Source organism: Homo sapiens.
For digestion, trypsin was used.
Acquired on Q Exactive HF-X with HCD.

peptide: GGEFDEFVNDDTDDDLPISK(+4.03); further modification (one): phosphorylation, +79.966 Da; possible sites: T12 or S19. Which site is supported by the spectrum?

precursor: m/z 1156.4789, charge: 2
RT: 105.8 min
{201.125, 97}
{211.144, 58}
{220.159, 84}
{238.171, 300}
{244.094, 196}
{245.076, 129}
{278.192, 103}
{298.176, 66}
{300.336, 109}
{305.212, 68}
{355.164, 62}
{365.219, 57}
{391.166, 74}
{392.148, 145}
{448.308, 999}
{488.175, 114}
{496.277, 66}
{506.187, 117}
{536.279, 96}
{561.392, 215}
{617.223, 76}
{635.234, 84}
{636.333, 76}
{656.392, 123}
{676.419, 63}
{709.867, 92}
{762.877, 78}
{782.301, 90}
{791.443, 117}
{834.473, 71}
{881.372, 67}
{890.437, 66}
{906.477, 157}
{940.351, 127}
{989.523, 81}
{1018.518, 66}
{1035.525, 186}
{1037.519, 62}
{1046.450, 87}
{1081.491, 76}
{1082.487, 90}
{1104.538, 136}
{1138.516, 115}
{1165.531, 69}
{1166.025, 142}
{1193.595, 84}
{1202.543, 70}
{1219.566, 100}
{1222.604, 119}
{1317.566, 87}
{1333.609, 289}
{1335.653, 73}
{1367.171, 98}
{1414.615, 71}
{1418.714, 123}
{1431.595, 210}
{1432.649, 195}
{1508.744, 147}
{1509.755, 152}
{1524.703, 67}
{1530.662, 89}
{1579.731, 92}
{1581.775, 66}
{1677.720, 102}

y2 at 238.171, y4 at 448.308 and y5 at 561.392 can be matched with the modification on T12, but not with it on S19. The modification is on T12: GGEFDEFVNDDT(+79.97)DDDLPISK(+4.03).

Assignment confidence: almost certain
Fragment annotation: y2 (238.171) | y4 (448.308) | y5 (561.392) | y6 (676.419) | y7 (791.443) | y8 (906.477) | y11 (1317.566) | y12 (1431.595) | y13 (1530.662) | y14 (1677.720) | b3 (244.094) | b4 (391.166) | b5 (506.187) | b6 (635.234) | b7 (782.301) | b8 (881.372) | y2-H2O (220.159) | y9-H3PO4 (989.523) | y10-H3PO4 (1104.538) | y11-H3PO4 (1219.566) | y12-H3PO4 (1333.609) | y14-H3PO4 (1579.731) | b5-H2O (488.175) | b6-H2O (617.223) | int. IS (201.125) | int. LP (211.144) | int. DE (245.076) | int. PIS (298.176) | int. EFD (392.148)